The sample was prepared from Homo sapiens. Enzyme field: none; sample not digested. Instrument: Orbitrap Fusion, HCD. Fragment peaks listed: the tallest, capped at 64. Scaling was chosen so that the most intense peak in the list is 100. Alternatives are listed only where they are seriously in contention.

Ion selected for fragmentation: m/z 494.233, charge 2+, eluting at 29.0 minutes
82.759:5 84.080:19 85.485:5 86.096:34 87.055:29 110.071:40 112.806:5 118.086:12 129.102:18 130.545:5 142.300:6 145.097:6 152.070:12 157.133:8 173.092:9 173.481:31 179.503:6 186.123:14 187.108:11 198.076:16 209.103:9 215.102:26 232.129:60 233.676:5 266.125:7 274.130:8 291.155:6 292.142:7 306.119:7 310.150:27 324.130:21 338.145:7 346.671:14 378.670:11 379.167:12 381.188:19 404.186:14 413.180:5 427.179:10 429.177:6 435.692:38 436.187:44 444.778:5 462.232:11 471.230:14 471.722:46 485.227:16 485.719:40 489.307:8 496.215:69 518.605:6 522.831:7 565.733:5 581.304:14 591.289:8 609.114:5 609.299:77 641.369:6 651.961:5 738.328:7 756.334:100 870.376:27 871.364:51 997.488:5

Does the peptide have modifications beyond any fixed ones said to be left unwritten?
Yes. To be listed: oxidation on M7.

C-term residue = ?
It is valine (V).

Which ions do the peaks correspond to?
118.086: y1, 232.129: y2, 379.167: y3, 173.092: b2, 310.150: b3, 381.188: b4, 496.215: b5, 609.299: b6, 756.334: b7, 378.670: b7^2, 870.376: b8, 435.692: b8^2, 215.102: y2-NH3, 292.142: b3-H2O, 591.289: b6-H2O, 738.328: b7-H2O, 427.179: b8-NH3^2, 145.097: a2, 581.304: a6, 462.232: prec-CH4SO^2, 485.227: prec-H2O^2, 485.719: prec-NH3^2, 209.103: internal-HA, 324.130: internal-HAD, 86.096: immonium L/I, 87.055: immonium N, 110.071: immonium H

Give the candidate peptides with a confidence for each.
1. ATHADIM(ox)NV | 0.99

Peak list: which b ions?
b2, b3, b4, b5, b6, b7 and b8.

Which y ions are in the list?
y1, y2 and y3.